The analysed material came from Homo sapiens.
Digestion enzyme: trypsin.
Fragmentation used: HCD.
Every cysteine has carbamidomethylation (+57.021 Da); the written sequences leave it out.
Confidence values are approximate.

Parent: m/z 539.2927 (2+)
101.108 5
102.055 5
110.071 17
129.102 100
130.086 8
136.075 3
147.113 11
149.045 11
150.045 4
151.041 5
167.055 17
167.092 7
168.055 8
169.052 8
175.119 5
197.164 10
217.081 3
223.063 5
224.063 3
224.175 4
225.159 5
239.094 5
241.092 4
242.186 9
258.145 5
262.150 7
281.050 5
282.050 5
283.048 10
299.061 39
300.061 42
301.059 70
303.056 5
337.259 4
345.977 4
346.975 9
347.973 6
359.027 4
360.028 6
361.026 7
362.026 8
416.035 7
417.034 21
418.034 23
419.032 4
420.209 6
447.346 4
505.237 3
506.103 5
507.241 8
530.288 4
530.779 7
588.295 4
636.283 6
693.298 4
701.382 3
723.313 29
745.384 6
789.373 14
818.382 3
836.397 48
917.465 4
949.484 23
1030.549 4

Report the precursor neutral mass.
1076.571 Da, the result of (m/z minus 1.00728) times 2.

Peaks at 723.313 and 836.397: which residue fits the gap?
The gap is 113.084, which matches leucine or isoleucine (L/I), residue mass 113.084.

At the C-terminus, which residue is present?
The residue is lysine (K).

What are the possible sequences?
KLISESSGEK
Conf.: 0.99

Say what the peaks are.
101.108 = a1 | 102.055 = Imm-E | 129.102 = y1-H2O | 130.086 = y1-NH3 | 147.113 = y1 | 224.175 = b2-H2O | 225.159 = b2-NH3 | 242.186 = b2 | 258.145 = y2-H2O | 337.259 = b3-H2O | 420.209 = y4 | 507.241 = y5 | 530.288 = p-H2O++ | 530.779 = p-NH3++ | 636.283 = y6 | 723.313 = y7 | 818.382 = y8-H2O | 836.397 = y8 | 949.484 = y9

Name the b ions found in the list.
b2.